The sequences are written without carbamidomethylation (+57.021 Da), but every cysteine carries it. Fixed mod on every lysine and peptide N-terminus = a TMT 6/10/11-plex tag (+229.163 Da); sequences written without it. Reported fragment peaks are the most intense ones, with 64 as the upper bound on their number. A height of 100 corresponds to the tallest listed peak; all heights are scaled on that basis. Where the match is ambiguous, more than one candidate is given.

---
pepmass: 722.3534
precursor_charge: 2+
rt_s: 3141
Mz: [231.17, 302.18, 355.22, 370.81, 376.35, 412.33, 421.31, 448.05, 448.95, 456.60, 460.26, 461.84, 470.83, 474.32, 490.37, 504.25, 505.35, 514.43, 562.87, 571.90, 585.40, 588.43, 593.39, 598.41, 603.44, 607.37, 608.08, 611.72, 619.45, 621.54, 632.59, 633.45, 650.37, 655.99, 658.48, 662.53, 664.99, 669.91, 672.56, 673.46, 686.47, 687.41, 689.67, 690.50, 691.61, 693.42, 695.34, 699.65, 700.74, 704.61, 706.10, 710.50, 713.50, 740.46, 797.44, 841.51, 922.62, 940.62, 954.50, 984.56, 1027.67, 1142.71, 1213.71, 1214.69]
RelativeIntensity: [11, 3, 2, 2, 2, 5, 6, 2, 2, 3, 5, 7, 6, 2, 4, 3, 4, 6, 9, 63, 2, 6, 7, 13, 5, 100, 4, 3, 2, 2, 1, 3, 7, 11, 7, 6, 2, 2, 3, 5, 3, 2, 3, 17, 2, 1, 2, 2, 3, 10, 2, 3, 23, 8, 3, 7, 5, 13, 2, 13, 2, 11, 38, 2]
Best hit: MEIHTVSDAPD (98%)
Modifications: only the fixed ones
Explained intensity: 63%
Cleavages seen: 7 of 10
Protein match: Zinc finger and BTB domain-containing protein 34 (ZBTB34, Q8NCN2)
Residues: 490-500
Organism: Homo sapiens
Measured neutral mass: 1442.692 Da
Assigned peaks: b9++ at 607.37 | b8++ at 571.90 | b9 at 1213.71 | precursor-H2O++ at 713.50 | b9-H2O++ at 598.41 | b6 at 940.62 | y2 at 231.17 | b10++ at 655.99 | b8 at 1142.71 | b8-H2O++ at 562.87 | b4 at 740.46 | b6-H2O at 922.62 | b2 at 490.37 | y7-H2O at 686.47 | y3 at 302.18 | y5 at 504.25 | b7 at 1027.67 | b9 13C at 1214.69 | y7-H2O 13C at 687.41

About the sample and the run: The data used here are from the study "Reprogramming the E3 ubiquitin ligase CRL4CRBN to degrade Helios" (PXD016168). Sample from Homo sapiens. Conditions of this sample: run type: fraction series; strain: Jurkat; material: cells; health: T-cell acute lymphoblastic leukemia cell line; time: 4 hours; tmt channels: vehicle (DMSO) x3, ALV1 1 µM, ALV2 1 µM; fraction: 18. Digestion protease: trypsin. The mass spectrometer used was Orbitrap Fusion Lumos, with CID as the fragmentation method. Fragment m/z values are accurate only to about 0.5.